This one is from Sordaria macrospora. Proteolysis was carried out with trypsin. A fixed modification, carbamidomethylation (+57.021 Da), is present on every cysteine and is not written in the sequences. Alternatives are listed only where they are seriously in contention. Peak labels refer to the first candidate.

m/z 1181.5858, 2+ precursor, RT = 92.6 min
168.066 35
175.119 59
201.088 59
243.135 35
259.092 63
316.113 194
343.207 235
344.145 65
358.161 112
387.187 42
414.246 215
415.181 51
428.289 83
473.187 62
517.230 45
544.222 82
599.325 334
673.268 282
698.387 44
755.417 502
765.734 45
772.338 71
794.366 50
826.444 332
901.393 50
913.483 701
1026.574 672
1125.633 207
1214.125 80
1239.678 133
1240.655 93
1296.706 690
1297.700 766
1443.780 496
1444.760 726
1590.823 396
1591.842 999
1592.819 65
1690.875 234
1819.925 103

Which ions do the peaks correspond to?
175.119 → y1
343.207 → y3
414.246 → y4
599.325 → y6
698.387 → y7
755.417 → y8
826.444 → y9
913.483 → y10
1026.574 → y11
1125.633 → y12
1239.678 → y13
1296.706 → y14
1443.780 → y15
1590.823 → y16
201.088 → b2
316.113 → b3
415.181 → b4
544.222 → b5
673.268 → b6
772.338 → b7
901.393 → b8-H2O
387.187 → a4
259.092 → internal EE
344.145 → internal EDV
358.161 → internal VEE
473.187 → internal EDVE
1297.700 → y14 13C

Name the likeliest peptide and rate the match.
AEDVEEVFFGNVLSAGVGQAPAR (0.99)

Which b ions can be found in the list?
b2, b3, b4, b5, b6 and b7.

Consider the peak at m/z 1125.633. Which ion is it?
Peak m/z 1125.633 -> y12: the last 12 residues (VLSAGVGQAPAR), charge 1+.

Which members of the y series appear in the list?
y1, y3, y4, y6, y7, y8, y9, y10, y11, y12, y13, y14, y15 and y16.